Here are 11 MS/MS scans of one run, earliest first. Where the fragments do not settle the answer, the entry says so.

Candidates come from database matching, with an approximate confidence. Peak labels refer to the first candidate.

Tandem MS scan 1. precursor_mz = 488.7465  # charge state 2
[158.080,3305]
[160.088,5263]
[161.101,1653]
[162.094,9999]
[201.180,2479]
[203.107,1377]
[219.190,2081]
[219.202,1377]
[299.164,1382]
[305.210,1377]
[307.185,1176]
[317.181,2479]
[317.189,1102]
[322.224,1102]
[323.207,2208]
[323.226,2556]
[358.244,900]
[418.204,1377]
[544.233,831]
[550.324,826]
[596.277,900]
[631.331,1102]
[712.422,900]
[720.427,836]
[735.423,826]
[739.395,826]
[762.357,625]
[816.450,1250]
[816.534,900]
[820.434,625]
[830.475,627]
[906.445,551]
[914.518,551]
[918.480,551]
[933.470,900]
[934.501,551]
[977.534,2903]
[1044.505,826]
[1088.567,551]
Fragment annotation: no ion series assigned
Best match: not identified
Observed mass: 975.478 Da

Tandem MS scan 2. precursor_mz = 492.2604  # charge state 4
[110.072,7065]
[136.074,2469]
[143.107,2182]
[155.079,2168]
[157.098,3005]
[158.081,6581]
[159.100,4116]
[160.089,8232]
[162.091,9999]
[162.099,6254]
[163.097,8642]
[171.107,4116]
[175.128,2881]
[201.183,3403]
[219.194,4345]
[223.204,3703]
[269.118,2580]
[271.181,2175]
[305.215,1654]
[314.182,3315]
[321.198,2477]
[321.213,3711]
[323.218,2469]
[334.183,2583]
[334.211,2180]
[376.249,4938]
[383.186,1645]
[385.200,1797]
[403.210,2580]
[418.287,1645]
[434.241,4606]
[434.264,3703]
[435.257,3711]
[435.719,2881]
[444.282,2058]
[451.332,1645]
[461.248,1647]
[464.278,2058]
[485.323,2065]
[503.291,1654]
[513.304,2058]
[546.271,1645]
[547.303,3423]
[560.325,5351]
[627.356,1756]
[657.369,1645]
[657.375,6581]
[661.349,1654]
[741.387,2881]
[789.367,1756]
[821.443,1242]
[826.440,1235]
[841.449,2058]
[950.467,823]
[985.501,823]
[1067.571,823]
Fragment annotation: no ion series assigned
Best match: no peptide assigned
Observed mass: 1965.012 Da

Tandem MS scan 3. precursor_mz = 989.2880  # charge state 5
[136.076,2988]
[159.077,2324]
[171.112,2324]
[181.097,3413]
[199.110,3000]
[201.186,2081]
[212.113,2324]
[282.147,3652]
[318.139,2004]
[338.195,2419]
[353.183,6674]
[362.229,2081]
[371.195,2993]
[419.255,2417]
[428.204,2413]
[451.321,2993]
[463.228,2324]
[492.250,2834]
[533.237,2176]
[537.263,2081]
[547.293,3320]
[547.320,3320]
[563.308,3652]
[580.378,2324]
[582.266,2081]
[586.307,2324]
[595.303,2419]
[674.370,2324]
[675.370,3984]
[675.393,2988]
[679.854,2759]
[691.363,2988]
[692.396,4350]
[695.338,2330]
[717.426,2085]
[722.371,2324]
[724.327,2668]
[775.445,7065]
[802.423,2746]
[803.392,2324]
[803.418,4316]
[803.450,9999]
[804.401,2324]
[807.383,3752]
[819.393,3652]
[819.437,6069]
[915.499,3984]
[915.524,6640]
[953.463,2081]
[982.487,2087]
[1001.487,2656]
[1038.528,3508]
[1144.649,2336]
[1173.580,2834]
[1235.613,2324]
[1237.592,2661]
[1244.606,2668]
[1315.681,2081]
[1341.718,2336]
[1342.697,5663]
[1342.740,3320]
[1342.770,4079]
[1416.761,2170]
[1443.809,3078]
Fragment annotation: no ion series assigned
Best match: no reliable match
Observed mass: 4941.404 Da

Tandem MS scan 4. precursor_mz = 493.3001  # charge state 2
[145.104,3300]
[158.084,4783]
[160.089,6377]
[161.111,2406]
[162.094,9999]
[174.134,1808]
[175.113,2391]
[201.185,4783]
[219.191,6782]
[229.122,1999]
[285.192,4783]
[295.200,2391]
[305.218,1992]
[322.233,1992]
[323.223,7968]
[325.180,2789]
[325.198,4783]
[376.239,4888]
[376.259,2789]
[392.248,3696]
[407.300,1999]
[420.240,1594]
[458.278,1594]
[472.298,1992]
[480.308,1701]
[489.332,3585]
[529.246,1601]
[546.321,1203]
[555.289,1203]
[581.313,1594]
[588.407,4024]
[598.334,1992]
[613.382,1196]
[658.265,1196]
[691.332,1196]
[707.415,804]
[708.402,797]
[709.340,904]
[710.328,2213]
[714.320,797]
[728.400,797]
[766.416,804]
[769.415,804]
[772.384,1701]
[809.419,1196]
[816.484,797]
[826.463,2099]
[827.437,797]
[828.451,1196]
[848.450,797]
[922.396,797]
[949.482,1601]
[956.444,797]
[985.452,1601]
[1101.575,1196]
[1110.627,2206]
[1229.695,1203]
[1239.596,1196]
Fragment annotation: no ion series assigned
Best match: no reliable match
Observed mass: 984.586 Da

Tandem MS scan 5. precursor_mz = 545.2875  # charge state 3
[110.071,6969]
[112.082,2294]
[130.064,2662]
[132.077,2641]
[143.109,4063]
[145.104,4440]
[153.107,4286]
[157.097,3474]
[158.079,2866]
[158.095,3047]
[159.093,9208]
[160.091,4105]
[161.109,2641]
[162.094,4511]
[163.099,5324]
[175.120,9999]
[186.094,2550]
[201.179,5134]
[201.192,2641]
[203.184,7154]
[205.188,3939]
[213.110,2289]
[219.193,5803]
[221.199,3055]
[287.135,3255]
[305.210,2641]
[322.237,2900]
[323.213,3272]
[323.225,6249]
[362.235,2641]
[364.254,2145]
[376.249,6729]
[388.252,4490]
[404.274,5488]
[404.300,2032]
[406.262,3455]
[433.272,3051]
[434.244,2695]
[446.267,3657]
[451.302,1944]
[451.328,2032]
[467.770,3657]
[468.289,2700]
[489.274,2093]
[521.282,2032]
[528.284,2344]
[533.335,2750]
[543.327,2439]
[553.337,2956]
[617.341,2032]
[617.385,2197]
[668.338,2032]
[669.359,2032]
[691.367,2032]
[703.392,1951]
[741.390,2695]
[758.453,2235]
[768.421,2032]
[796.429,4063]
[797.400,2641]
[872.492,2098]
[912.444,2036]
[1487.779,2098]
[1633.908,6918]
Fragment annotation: no ion series assigned
Best match: no confident match
Observed mass: 1632.841 Da

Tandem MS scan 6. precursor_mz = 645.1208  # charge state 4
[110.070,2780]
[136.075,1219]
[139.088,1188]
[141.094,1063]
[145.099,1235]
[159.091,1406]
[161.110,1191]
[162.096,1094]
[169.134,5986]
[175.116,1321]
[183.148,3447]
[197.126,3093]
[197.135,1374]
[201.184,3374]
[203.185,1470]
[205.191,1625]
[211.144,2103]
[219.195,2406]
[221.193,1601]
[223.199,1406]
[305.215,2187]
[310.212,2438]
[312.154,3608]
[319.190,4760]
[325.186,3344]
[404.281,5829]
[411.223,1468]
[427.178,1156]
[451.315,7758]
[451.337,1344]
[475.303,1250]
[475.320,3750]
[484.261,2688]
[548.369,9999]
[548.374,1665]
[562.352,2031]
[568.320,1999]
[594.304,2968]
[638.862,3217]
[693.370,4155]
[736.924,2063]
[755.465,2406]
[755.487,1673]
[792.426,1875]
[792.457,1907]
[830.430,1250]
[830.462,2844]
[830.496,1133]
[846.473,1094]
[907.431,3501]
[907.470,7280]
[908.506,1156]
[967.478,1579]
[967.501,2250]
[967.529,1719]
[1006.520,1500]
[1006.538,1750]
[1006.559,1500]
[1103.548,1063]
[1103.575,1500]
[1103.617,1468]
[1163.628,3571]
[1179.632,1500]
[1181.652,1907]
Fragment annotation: no ion series assigned
Best match: none found
Observed mass: 2576.454 Da

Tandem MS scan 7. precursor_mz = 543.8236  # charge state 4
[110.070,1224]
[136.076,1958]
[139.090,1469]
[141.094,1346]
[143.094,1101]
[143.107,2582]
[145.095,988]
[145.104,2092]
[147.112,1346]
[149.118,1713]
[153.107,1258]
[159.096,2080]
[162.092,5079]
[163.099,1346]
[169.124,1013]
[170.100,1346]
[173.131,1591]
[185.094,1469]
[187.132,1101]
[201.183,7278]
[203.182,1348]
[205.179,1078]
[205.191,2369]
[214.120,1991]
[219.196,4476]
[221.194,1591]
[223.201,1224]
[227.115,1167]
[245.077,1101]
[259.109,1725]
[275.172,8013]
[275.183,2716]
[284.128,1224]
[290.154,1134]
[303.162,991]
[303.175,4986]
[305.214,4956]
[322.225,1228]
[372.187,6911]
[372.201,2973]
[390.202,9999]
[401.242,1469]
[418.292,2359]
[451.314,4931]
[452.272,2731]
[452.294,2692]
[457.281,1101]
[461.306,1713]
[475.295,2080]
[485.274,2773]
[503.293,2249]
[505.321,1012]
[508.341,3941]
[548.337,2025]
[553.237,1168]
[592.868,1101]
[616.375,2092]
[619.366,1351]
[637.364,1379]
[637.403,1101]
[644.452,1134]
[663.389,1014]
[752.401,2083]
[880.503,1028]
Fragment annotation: no ion series assigned
Best match: no confident match
Observed mass: 2171.265 Da

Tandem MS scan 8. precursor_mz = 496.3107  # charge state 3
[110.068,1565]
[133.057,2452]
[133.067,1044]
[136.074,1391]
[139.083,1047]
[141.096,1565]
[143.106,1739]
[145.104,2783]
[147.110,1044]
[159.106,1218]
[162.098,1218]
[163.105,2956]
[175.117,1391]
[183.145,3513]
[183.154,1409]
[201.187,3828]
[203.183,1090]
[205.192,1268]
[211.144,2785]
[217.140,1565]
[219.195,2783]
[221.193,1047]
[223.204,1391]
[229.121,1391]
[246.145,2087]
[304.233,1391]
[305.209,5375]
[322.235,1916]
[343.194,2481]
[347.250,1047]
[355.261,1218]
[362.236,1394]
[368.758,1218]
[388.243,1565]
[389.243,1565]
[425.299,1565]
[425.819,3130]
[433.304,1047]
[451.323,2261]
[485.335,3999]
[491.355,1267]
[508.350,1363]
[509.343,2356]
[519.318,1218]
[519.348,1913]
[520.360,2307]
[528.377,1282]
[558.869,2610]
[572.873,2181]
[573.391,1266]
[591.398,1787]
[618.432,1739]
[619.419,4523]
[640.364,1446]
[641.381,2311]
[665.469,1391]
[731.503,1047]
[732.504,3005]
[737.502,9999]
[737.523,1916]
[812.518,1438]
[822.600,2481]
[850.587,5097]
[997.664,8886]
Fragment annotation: 997.664 = b3, 850.587 = b2, 343.194 = y3, 822.600 = a2, 572.873 = b4^2, 246.145 = y2, 737.523 = b1, 229.121 = y2-NH3
Best match: [iTRAQ8plex]-K[iTRAQ8plex]LFFPLN
P(correct): 45%
Observed mass: 1485.910 Da

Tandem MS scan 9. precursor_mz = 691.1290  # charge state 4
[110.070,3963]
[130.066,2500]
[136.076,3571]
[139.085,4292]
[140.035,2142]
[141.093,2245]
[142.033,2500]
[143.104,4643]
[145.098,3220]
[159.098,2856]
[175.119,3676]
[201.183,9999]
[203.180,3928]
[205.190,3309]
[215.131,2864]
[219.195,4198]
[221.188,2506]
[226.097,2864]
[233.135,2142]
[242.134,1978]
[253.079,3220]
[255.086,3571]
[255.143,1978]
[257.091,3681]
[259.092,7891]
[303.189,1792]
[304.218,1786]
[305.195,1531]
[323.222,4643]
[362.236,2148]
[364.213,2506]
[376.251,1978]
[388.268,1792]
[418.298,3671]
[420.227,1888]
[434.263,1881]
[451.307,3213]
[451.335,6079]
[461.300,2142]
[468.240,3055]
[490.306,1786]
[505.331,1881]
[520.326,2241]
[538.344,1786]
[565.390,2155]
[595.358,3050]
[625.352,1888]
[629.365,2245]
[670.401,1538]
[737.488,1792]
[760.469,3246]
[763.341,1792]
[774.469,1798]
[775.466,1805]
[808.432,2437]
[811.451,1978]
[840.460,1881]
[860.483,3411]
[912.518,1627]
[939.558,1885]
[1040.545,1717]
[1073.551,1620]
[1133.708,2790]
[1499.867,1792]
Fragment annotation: no ion series assigned
Best match: none found
Observed mass: 2760.487 Da

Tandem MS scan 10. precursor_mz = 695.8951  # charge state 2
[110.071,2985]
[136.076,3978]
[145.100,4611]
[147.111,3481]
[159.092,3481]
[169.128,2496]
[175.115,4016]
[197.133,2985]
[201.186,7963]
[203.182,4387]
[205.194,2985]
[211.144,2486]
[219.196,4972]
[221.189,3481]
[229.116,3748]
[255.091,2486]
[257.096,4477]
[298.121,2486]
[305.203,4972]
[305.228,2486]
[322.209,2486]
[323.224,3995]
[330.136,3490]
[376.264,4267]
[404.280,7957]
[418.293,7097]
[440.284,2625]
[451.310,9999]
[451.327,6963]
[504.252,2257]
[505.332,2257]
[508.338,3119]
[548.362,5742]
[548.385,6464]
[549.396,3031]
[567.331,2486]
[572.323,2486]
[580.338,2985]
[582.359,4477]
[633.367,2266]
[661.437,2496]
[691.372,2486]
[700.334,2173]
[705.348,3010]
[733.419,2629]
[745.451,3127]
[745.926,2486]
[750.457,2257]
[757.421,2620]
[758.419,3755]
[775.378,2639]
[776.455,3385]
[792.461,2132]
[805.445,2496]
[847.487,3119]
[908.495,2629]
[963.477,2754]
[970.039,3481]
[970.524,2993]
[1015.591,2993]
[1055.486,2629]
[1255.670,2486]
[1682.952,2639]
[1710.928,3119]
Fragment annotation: no ion series assigned
Best match: no reliable match
Observed mass: 1389.776 Da

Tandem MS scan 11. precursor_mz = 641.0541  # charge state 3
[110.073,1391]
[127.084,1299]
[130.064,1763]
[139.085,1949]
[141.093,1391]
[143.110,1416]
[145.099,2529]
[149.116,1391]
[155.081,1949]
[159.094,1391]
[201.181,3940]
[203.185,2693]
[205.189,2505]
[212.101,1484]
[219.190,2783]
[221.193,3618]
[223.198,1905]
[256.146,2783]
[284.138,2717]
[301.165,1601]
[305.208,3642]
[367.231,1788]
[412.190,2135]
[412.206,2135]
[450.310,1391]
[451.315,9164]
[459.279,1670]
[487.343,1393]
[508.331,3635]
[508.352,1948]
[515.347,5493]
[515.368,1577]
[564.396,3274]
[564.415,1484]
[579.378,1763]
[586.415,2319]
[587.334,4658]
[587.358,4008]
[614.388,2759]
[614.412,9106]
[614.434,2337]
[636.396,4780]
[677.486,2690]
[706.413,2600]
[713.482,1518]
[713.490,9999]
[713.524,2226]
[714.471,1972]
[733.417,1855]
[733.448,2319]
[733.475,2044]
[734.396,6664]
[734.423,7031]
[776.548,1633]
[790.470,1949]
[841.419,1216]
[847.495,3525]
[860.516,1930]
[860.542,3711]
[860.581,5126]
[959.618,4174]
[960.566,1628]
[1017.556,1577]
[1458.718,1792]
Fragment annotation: no ion series assigned
Best match: no peptide assigned
Observed mass: 1920.140 Da

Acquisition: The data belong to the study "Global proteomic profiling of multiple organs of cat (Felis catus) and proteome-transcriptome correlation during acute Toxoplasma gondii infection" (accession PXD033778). Organism(s): Felis catus. The sample: time: 7 days post-infection. Enzymatic digestion was performed using trypsin. Mass spectrometer used: TripleTOF 5600.